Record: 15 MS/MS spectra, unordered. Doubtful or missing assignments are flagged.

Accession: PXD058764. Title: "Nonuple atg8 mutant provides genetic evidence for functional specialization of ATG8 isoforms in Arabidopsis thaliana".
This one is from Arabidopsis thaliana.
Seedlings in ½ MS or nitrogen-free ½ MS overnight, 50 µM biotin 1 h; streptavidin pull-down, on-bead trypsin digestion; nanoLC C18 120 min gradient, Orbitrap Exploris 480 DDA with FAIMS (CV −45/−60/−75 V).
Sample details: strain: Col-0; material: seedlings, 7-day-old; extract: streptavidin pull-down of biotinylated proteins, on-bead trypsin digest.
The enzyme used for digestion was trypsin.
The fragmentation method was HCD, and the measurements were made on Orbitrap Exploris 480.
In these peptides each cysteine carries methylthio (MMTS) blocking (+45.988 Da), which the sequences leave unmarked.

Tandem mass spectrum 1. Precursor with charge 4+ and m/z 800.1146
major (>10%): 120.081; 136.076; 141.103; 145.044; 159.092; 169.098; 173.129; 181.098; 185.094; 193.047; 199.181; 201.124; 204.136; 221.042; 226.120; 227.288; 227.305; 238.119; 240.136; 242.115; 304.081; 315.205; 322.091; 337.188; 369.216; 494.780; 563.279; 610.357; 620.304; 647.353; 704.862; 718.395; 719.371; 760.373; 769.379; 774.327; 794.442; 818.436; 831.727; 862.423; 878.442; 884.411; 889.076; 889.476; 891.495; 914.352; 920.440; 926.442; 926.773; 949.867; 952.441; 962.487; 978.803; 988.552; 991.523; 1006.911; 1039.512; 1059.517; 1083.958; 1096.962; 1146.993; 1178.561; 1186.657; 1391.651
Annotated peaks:
mz,ion
204.136,y2 +GK
563.279,y6
620.304,y7 +G
719.371,y8 +V
818.436,y9 +V
889.476,y10 +A
988.552,y11 +V
494.780,y11^2
1186.657,y13 +PT
769.379,y16^2 +E[Cation:Ca]AL
862.423,y17^2 +W
962.487,y19^2 +SL
926.442,y28^3
221.042,b2 +AC
322.091,b3 +T
914.352,b17^2
949.867,b18^2 +A
760.373,y16-H2O^2
304.081,b3-H2O
193.047,a2
369.216,PTVA internal
159.092,imm W
926.773,y28^3 13C
Putative peptide: ACTVLGDHGGEGMSLWEALPTVAVVGGQSSGK and a calcium ion in place of two protons (+37.947 Da), position not fixed by the fragments (very likely)

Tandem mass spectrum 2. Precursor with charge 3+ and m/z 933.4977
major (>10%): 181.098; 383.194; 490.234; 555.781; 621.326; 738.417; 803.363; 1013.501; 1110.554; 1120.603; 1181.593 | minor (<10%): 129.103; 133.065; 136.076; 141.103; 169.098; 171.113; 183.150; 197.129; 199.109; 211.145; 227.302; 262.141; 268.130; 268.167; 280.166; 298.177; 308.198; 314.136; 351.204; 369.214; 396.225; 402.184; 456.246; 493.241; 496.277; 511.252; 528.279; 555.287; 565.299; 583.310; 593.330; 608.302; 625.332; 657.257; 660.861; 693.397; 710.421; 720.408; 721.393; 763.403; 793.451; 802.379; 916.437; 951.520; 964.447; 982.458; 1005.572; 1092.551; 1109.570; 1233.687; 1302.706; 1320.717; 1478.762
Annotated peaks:
mz,ion
262.141,y2 +N[Deamidated]K
490.234,y4 +PM
803.363,y7 +PSE
402.184,y7^2
1013.501,y9 +PI
1110.554,y10 +P
555.781,y10^2
1181.593,y11 +A
1478.762,y14 +PTV
171.113,b2 +IG
528.279,b6
625.332,b7 +P
738.417,b8 +I
1005.572,b11 +PVA
1120.603,b12 +D
1233.687,b13 +I
1320.717,b14 +S
129.103,y1-H2O
1092.551,y10-H2O
396.225,b5-H2O
511.252,b6-NH3
608.302,b7-NH3
720.408,b8-H2O
721.393,b8-NH3
1302.706,b14-H2O
710.421,a8
141.103,AP-CO internal
169.098,AP internal
181.098,PT-H2O internal
183.150,PI-CO internal
197.129,PV internal
199.109,PT internal
211.145,PI internal
268.167,PVA internal
280.166,ISP-H2O internal
298.177,ISP internal
308.198,PIP internal
314.136,PSE internal
369.214,PTVA internal
383.194,PVAD internal
496.277,PVADI internal
583.310,PVADIS internal
593.330,PIPVAD internal
621.326,PPIPSE internal
657.257,PSEPMN[Deamidated] internal
Putative peptide: IGAATNPIPVADISPTVAPPIPSEPMN[Deamidated]K (very likely)
Cleavages seen: 14 of 27; Residues whose order the peaks leave open: I1-G2, A3-N6, P9-A11, P15-V17, P20-I21, P22-E24, P25-M26, N27-K28

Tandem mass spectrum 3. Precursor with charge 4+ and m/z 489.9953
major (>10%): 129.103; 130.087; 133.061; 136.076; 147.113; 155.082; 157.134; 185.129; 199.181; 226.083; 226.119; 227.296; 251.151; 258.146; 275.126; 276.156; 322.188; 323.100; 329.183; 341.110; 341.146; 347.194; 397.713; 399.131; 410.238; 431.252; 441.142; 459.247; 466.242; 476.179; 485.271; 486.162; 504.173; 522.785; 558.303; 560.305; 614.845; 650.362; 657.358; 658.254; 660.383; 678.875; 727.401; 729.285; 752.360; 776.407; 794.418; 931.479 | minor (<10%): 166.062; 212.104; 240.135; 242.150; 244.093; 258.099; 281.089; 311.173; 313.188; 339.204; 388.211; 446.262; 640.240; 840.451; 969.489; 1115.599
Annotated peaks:
mz,ion
147.113,y1 +K
276.156,y2 +E
347.194,y3 +A
446.262,y4 +V
560.305,y5 +N
657.358,y6 +P
329.183,y6^2
794.418,y7 +H
397.713,y7^2
931.479,y8 +H
466.242,y8^2
522.785,y9^2 +I
1115.599,y10 +A
558.303,y10^2
614.845,y11^2 +I
650.362,y12^2 +A
678.875,y13^2 +G
727.401,y14^2 +P
485.271,y14^3
244.093,b2 +DQ
341.110,b3 +N[Ammonia-loss]
504.173,b4 +Y
658.254,b6 +PG
729.285,b7 +A
129.103,y1-H2O
130.087,y1-NH3
258.146,y2-H2O
776.407,y7-H2O
226.083,b2-H2O
323.100,b3-H2O
486.162,b4-H2O
640.240,b6-H2O
476.179,a4
155.082,PG internal
157.134,AI-CO internal
185.129,AI internal
212.104,PN internal
226.119,PGA internal
242.150,GAI internal
251.151,IH internal
275.126,HH internal
311.173,PNV internal
313.188,GAIA internal
322.188,AIH internal
339.204,PGAI internal
388.211,IHH internal
410.238,PGAIA internal
459.247,AIHH internal
136.076,imm Y
Putative peptide: DQN[Ammonia-loss]YPGAIAIHHPNVAEK (likely)

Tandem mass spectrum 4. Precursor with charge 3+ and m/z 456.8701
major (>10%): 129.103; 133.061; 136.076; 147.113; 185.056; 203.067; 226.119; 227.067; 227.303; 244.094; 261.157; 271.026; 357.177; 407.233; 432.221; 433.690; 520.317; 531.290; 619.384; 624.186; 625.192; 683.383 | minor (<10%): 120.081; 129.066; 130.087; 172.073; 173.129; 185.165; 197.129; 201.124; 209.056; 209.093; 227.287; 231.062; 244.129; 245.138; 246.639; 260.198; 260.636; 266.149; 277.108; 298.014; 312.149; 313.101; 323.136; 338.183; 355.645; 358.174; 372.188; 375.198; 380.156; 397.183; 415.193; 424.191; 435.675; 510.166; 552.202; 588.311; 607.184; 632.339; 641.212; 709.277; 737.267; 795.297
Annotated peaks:
mz,ion
147.113,y1 +K
261.157,y2 +N
375.198,y3 +N
432.221,y4 +G
531.290,y5 +V
266.149,y5^2
632.339,y6 +T
244.094,b2 +DQ
357.177,b3 +I
624.186,b5 +VD[Cation:Fe]
737.267,b6 +L
129.103,y1-H2O
130.087,y1-NH3
244.129,y2-NH3
358.174,y3-NH3
415.193,y4-NH3
227.067,b2-NH3
709.277,a6
372.188,TVGN internal
Putative peptide: DQIVDLTVGNNK and an iron(III) ion in place of three protons (+52.911 Da), position not fixed by the fragments (very likely)

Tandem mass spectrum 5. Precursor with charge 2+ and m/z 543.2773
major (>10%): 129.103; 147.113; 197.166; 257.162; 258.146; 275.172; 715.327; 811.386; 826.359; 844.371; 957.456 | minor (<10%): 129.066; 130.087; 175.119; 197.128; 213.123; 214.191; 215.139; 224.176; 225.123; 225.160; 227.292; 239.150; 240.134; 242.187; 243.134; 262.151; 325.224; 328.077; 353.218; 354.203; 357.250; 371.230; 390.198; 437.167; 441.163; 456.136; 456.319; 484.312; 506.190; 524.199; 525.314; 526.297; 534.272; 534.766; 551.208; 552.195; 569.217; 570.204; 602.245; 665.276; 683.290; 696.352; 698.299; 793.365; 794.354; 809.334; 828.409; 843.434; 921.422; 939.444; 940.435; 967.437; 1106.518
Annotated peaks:
mz,ion
147.113,y1 +K
275.172,y2 +Q
390.198,y3 +D
602.245,y5 +D[Dehydrated]D
715.327,y6 +I
844.371,y7 +E
957.456,y8 +L
242.187,b2 +KL
371.230,b3 +E
484.312,b4 +I
696.352,b6 +D[Dehydrated]D
811.386,b7 +D
939.444,b8 +Q
129.103,y1-H2O
130.087,y1-NH3
257.162,y2-H2O
258.146,y2-NH3
698.299,y6-NH3
826.359,y7-H2O
940.435,y8-NH3
224.176,b2-H2O
225.160,b2-NH3
353.218,b3-H2O
354.203,b3-NH3
794.354,b7-NH3
214.191,a2
456.319,a4
534.272,precursor-H2O^2
534.766,precursor-NH3^2
215.139,LE-CO internal
225.123,LE-H2O internal
243.134,LE internal
328.077,D[Dehydrated]DD internal
441.163,ID[Dehydrated]DD internal
456.136,D[Dehydrated]DDQ internal
Putative peptide: KLEID[Dehydrated]DDQK (toss-up) or KLEIDD[Dehydrated]DQK (toss-up)

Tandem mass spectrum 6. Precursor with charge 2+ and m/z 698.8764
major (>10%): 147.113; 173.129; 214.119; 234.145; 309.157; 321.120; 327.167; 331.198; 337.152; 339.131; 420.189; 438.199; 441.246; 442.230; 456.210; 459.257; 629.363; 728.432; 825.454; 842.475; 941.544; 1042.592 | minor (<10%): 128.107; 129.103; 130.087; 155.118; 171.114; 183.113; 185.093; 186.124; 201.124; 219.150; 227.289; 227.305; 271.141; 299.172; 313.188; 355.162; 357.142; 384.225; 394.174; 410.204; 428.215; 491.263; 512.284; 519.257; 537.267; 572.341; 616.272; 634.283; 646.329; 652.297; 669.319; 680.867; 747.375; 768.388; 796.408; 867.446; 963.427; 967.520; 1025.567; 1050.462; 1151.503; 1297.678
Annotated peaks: no ion series assigned
Putative peptide: not identified

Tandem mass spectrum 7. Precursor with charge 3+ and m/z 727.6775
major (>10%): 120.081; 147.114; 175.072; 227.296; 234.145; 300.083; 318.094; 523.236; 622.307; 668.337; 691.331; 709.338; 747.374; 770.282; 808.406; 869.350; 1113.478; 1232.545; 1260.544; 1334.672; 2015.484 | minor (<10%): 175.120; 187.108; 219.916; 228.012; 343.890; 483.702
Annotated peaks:
mz,ion
147.114,y1 +K
234.145,y2 +S
523.236,y5 +SSD
622.307,y6 +V
709.338,y7 +S
808.406,y8 +V
318.094,b3 +DSD
770.282,b7
869.350,b8 +V
1113.478,b10 +PF
1260.544,b11 +F
691.331,y7-H2O
300.083,b3-H2O
175.072,a2
1232.545,a11
187.108,VS internal
120.081,imm F
Putative peptide: DSDLTTDVPFFLVSVSSDSK and a sodium ion in place of a proton (+21.982 Da), position not fixed by the fragments (very likely)

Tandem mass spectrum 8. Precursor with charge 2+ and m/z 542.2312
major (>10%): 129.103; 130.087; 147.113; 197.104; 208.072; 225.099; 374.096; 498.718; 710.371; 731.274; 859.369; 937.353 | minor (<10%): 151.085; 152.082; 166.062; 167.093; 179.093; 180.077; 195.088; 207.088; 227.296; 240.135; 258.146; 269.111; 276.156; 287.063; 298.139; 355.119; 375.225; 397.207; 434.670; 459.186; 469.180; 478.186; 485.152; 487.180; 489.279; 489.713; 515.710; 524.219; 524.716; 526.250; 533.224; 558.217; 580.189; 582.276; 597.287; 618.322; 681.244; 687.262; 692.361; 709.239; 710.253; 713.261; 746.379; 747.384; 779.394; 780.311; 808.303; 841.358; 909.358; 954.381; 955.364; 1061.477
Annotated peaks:
mz,ion
147.113,y1 +K
276.156,y2 +E
375.225,y3 +V
526.250,y4 +E[Cation:Na]
597.287,y5 +A
710.371,y6 +I
859.369,y7 +C
498.718,y8^2 +H
225.099,b2 +SH
374.096,b3 +C
487.180,b4 +I
558.217,b5 +A
709.239,b6 +E[Cation:Na]
937.353,b8 +VE
469.180,b8^2
129.103,y1-H2O
130.087,y1-NH3
258.146,y2-H2O
692.361,y6-H2O
841.358,y7-H2O
489.713,y8-H2O^2
207.088,b2-H2O
197.104,a2
459.186,a4
681.244,a6
909.358,a8
533.224,precursor-H2O^2
287.063,HC internal
485.152,CIAE[Cation:Na] internal
Putative peptide: SHCIAEVEK + a sodium ion in place of a proton (+21.982 Da) (site open) (very likely)

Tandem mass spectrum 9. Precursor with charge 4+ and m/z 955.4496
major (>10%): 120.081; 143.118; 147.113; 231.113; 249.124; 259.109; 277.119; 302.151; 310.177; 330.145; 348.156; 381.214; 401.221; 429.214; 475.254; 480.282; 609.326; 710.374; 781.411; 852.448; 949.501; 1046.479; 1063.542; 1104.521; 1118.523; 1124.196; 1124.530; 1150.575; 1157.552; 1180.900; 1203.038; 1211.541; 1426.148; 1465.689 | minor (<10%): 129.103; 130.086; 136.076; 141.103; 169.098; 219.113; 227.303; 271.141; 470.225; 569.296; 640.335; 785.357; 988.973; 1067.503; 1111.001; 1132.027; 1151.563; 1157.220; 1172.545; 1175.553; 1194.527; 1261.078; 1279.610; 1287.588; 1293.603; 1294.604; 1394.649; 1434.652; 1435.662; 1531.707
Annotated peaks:
mz,ion
147.113,y1 +K
310.177,y2 +Y
381.214,y3 +A
480.282,y4 +V
609.326,y5 +E
710.374,y6 +T
781.411,y7 +A
852.448,y8 +A
949.501,y9 +P
475.254,y9^2
1063.542,y10 +N
1150.575,y11 +S
1279.610,y12 +E
1394.649,y13 +D
1465.689,y14 +A
277.119,b2 +EF
348.156,b3 +A
1435.662,b25^2
129.103,y1-H2O
130.086,y1-NH3
259.109,b2-H2O
330.145,b3-H2O
429.214,b4-H2O
249.124,a2
141.103,PA-CO internal
169.098,PA internal
219.113,FA internal
271.141,VGN internal
470.225,PAATE internal
569.296,PAATEV internal
120.081,imm F
136.076,imm Y
Putative peptide: EFAVGNVETHFIEH[Oxidation]HKSDLFADESNPAATEVAYK (long shot) or EFAVGNVETHFIEHH[Oxidation]KSDLFADESNPAATEVAYK (long shot) or EFAVGNVETH[Oxidation]FIEHHKSDLFADESNPAATEVAYK (long shot)

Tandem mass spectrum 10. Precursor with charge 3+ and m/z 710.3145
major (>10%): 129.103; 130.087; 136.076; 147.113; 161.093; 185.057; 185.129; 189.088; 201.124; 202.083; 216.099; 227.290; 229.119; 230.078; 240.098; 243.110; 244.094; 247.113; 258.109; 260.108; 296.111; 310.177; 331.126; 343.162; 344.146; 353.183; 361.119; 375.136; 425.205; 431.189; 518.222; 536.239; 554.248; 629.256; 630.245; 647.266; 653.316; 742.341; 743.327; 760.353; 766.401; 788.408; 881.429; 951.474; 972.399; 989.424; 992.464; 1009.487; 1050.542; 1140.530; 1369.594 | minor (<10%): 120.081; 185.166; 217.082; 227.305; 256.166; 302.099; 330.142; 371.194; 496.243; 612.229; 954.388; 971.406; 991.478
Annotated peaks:
mz,ion
147.113,y1 +K
310.177,y2 +Y
425.205,y3 +D
554.248,y4 +E
653.316,y5 +V
766.401,y6 +L
881.429,y7 +D
1009.487,y8 +Q
1140.530,y9 +M
1369.594,y11 +NN[Deamidated]
189.088,b2 +TS
431.189,b4 +QN
518.222,b5 +S
647.266,b6 +E
760.353,b7 +L
989.424,b9 +NN[Deamidated]
129.103,y1-H2O
130.087,y1-NH3
536.239,y4-H2O
991.478,y8-H2O
992.464,y8-NH3
496.243,y8-H2O^2
629.256,b6-H2O
630.245,b6-NH3
742.341,b7-H2O
743.327,b7-NH3
971.406,b9-H2O
972.399,b9-NH3
161.093,a2
201.124,DL-CO internal
202.083,NS internal
216.099,SQ internal
217.082,SE internal
229.119,DL internal
230.078,NN[Deamidated] internal
243.110,QN internal
244.094,QD internal
260.108,MQ internal
330.142,SQN internal
331.126,NSE internal
343.162,LNN[Deamidated] internal
344.146,VED internal
361.119,NN[Deamidated]M internal
375.136,N[Deamidated]MQ internal
136.076,imm Y
Putative peptide: TSQNSELNN[Deamidated]MQDLVEDYK (toss-up) or TSQNSELN[Deamidated]NMQDLVEDYK (toss-up)

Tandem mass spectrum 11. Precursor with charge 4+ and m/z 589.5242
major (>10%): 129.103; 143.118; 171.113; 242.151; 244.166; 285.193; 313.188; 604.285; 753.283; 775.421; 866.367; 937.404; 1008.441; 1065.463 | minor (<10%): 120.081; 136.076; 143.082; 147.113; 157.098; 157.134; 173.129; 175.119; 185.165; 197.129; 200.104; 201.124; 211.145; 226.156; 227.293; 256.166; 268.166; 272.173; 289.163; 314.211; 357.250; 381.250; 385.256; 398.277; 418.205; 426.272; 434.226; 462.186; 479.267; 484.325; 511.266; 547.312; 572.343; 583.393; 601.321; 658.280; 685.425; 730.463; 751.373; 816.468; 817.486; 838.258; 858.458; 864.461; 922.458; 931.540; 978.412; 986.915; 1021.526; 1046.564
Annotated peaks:
mz,ion
147.113,y1 +K
244.166,y2 +P
357.250,y3 +L
601.321,y5 +ED
986.915,y17^2
658.280,y17^3
171.113,b2 +LG
129.103,y1-H2O
226.156,y2-H2O
978.412,y17-NH3^2
143.118,a2
Putative peptide: LGLVDDEDTKTEGETIEDLPK with a calcium ion in place of two protons (+37.947 Da); the site is not settled (toss-up)

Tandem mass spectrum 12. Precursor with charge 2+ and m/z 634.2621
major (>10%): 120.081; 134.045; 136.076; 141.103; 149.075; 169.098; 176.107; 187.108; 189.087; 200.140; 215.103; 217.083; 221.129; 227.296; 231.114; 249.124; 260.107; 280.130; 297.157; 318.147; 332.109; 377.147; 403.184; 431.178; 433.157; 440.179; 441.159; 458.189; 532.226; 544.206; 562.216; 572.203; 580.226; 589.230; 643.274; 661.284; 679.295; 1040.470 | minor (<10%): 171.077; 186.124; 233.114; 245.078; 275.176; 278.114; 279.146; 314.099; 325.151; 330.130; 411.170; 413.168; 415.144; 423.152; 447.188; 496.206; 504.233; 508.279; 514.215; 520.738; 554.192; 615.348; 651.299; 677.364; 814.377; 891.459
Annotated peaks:
mz,ion
134.045,y1 +D
233.114,y2 +V
330.130,y3 +N[Ammonia-loss]
458.189,y4 +Q
589.230,y5 +M
249.124,b2 +FT
580.226,b5 +SED
679.295,b6 +V
215.103,y2-H2O
440.179,y4-H2O
441.159,y4-NH3
572.203,y5-NH3
231.114,b2-H2O
318.147,b3-H2O
447.188,b4-H2O
562.216,b5-H2O
661.284,b6-H2O
221.129,a2
651.299,a6
171.077,TS-H2O internal
189.087,TS internal
217.083,SE internal
245.078,ED internal
260.107,MQ internal
314.099,SED-H2O internal
325.151,QN[Ammonia-loss]V internal
332.109,SED internal
431.178,SEDV internal
433.157,TSED internal
120.081,imm F
Putative peptide: FTSEDVMQN[Ammonia-loss]VD (toss-up) or FTSEDVMQ[Ammonia-loss]NVD (long shot)

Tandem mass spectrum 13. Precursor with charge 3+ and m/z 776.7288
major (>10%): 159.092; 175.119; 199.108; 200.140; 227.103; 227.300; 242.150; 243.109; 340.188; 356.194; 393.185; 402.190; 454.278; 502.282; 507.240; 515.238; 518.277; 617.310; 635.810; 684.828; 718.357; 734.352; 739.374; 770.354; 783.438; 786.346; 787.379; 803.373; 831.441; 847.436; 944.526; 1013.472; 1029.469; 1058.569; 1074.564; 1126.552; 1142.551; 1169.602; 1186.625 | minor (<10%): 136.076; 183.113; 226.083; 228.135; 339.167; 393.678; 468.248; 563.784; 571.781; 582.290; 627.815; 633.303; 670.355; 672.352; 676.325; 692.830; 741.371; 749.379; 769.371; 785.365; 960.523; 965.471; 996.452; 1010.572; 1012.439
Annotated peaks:
mz,ion
175.119,y1 +R
502.282,y4 +PVM
617.310,y5 +D
718.357,y6 +T
831.441,y7 +L
944.526,y8 +I
1058.569,y9 +N
1186.625,y10 +Q
803.373,b7
402.190,b7^2
1029.469,b9 +PE
515.238,b9^2
1142.551,b10 +I
571.781,b10^2
635.810,b11^2 +Q
692.830,b12^2 +N
749.379,b13^2 +I
1169.602,y10-NH3
739.374,b7-CH4SO
785.365,b7-H2O
786.346,b7-NH3
393.185,b7-H2O^2
393.678,b7-NH3^2
965.471,b9-CH4SO
1012.439,b9-NH3
847.436,b15-H2O^2
199.108,PE-CO internal
200.140,NI-CO internal
227.103,PE internal
228.135,NI internal
242.150,IQ internal
243.109,QN internal
340.188,PEI internal
356.194,IQN internal
468.248,PEIQ internal
582.290,PEIQN internal
Putative peptide: QAK[Dimethyl]GM[Oxidation]QDPEIQNILTDPVMR (likely)

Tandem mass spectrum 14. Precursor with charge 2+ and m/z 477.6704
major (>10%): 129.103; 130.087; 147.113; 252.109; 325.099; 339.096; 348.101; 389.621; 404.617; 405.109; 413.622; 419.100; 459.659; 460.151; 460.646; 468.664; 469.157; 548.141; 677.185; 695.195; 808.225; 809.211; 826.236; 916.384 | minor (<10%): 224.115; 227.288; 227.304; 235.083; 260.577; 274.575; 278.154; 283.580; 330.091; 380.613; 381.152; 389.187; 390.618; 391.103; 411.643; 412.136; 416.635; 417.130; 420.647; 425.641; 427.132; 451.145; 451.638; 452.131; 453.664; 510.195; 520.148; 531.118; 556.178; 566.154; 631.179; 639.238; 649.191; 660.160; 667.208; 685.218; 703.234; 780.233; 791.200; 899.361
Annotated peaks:
mz,ion
147.113,y1 +K
278.154,y2 +M
703.234,y5 +EEE[Cation:Ca]
420.647,y6^2 +H
252.109,b2 +NH
381.152,b3 +E
510.195,b4 +E
677.185,b5 +E[Cation:Ca]
339.096,b5^2
808.225,b6 +M
404.617,b6^2
129.103,y1-H2O
130.087,y1-NH3
427.132,y3-H2O
556.178,y4-H2O
685.218,y5-H2O
411.643,y6-H2O^2
412.136,y6-NH3^2
235.083,b2-NH3
660.160,b5-NH3
330.091,b5-H2O^2
791.200,b6-NH3
224.115,a2
649.191,a5
780.233,a6
468.664,precursor-H2O^2
469.157,precursor-NH3^2
Putative peptide: NHEEEMK with a calcium ion in place of two protons (+37.947 Da); the site is not settled (very likely)

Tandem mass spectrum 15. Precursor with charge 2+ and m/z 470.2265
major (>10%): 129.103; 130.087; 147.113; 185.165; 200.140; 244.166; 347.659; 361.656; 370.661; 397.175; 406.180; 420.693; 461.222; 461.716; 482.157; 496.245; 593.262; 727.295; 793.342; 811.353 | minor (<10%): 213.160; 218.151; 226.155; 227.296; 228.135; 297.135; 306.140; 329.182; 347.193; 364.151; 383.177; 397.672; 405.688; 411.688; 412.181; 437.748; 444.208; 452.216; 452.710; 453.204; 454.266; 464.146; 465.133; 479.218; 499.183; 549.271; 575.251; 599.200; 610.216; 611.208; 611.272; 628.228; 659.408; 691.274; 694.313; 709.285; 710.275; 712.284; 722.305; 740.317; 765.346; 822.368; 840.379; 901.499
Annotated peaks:
mz,ion
147.113,y1 +K
218.151,y2 +A
347.193,y3 +E
628.228,y5 +E[Cation:Ca]N
727.295,y6 +V
364.151,y6^2
840.379,y7 +L
420.693,y7^2
213.160,b2 +VL
479.218,b4 +VE[Cation:Ca]
593.262,b5 +N
722.305,b6 +E
793.342,b7 +A
129.103,y1-H2O
130.087,y1-NH3
200.140,y2-H2O
329.182,y3-H2O
444.208,y4-NH3
610.216,y5-H2O
709.285,y6-H2O
710.275,y6-NH3
822.368,y7-H2O
411.688,y7-H2O^2
412.181,y7-NH3^2
575.251,b5-H2O
185.165,a2
694.313,a6
765.346,a7
461.222,precursor-H2O^2
461.716,precursor-NH3^2
Putative peptide: VLVENEAK with a calcium ion in place of two protons (+37.947 Da) (unlocalised) (very likely)